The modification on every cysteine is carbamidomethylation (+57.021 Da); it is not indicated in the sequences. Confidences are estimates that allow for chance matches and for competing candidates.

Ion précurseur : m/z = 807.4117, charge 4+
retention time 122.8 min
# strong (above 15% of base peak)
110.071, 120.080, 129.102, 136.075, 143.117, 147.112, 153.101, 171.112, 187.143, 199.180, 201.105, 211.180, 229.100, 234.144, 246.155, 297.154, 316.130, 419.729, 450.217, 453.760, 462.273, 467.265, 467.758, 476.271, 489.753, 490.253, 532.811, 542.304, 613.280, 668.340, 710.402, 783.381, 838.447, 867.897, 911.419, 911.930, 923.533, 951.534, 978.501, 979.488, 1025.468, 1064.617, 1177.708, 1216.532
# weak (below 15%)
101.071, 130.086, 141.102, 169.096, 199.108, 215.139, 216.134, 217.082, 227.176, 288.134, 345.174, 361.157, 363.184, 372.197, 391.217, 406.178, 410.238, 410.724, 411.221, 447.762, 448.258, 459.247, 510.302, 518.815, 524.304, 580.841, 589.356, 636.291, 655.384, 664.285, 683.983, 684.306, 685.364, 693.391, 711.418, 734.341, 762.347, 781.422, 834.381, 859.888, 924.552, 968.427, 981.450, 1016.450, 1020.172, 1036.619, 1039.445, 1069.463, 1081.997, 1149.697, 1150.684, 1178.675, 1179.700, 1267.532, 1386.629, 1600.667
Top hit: GINTRPAQLLLPMSPNHGLFGNDGLYSESK, confident
PTMs: none | Chemical formula: C142H224N40O44S | Precursor error: -2.0 ppm | Share of listed intensity explained: 74% | Cleavages seen: 19 of 29 | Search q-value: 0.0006 | From protein: Fatty acid synthase subunit alpha (DASC09_027220, A0AAV5QKT0) | Observed mass: 3225.618 Da | Stretches of unproven order: G1-I2, N3-R5, P6-A7, P12-M13, P15-N16, G18-L19, G21-D23, G24-L25
What each peak is: [(476.271, "b9 2+"), (951.534, "b9"), (1025.468, "y19 2+"), (143.117, "a2"), (838.447, "b8"), (1064.617, "b10"), (234.144, "y2"), (450.217, "y4"), (532.811, "b10 2+"), (153.101, "b2-H2O"), (419.729, "b8 2+"), (297.154, "int. PAQ"), (613.280, "y5"), (129.102, "y1-H2O"), (136.075, "imm. Y"), (783.381, "y7"), (542.304, "b5"), (201.105, "int. PM-CO"), (923.533, "a9"), (110.071, "imm. H"), (229.100, "int. PM"), (171.112, "b2"), (316.130, "int. PMS"), (1177.708, "b11"), (147.112, "y1"), (911.419, "y17 2+"), (120.080, "imm. F"), (199.180, "int. LL-CO"), (467.265, "b9-H2O 2+"), (1216.532, "y11"), (867.897, "y16 2+"), (467.758, "b9-NH3 2+"), (710.402, "b7"), (345.174, "y3-H2O"), (1386.629, "y13"), (216.134, "y2-H2O"), (169.096, "int. PA"), (1036.619, "a10"), (1069.463, "y10"), (410.238, "int. PAQL"), (1081.997, "y20 2+"), (1016.450, "y19-H2O 2+"), (141.102, "int. PA-CO"), (101.071, "imm. Q"), (130.086, "y1-NH3"), (683.983, "y19 3+"), (363.184, "y3"), (227.176, "int. LL"), (589.356, "b11 2+"), (1149.697, "a11"), (410.724, "b8-H2O 2+"), (664.285, "int. PMSPNH"), (411.221, "b8-NH3 2+"), (580.841, "b11-NH3 2+"), (762.347, "y14 2+"), (372.197, "int. NTR"), (968.427, "y18-NH3 2+"), (217.082, "int. SE")]

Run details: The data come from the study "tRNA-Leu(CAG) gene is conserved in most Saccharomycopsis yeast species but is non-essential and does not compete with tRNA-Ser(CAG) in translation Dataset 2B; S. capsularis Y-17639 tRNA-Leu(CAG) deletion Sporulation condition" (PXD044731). The sample derives from Saccharomycopsis capsularis. Sample conditions: strain: NRRL Y-17639; genotype: tRNA-Leu(CAG) deletion; material: cells; treatment: sporulation condition; medium: YM agar; time: 24 days at 25 °C. Protein digestion was performed with trypsin. The mass spectrometer used was Q Exactive, with HCD as the fragmentation method.